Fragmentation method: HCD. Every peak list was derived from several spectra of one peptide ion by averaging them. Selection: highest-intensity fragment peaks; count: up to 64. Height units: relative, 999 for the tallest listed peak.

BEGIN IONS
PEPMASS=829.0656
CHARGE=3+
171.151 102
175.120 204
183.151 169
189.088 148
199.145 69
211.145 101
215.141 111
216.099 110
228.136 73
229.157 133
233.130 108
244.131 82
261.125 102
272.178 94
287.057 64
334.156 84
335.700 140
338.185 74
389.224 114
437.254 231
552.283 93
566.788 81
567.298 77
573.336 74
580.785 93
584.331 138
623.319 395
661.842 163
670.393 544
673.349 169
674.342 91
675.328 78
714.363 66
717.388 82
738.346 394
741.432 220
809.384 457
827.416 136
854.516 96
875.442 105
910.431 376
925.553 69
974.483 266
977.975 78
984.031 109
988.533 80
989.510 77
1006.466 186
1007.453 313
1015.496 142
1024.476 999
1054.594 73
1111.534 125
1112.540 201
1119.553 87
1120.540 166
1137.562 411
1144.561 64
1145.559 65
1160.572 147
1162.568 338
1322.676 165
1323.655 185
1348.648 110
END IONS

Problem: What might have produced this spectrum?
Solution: {"TSPYKFYQFWINTADADVYR": 0.99}

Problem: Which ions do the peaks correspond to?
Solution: y1 (175.120), b2 (189.088), int(NT) (216.099), int(IN) (228.136), int(PY-CO) (233.130), int(PY) (261.125), int(FW) (334.156), y2 (338.185), int(PYK) (389.224), y3 (437.254), y4 (552.283), int(KFYQ) (567.298), y5 (623.319), y6 (738.346), y7 (809.384), int(PYKFYQ) (827.416), y8 (910.431), y9-H2O (1006.466), y9-NH3 (1007.453), b8 (1015.496), y9 (1024.476), y10-H2O (1119.553), y10-NH3 (1120.540), y10 (1137.562), b9-H2O (1144.561), b9-H2O isotope (1145.559), b9 (1162.568), b10 (1348.648)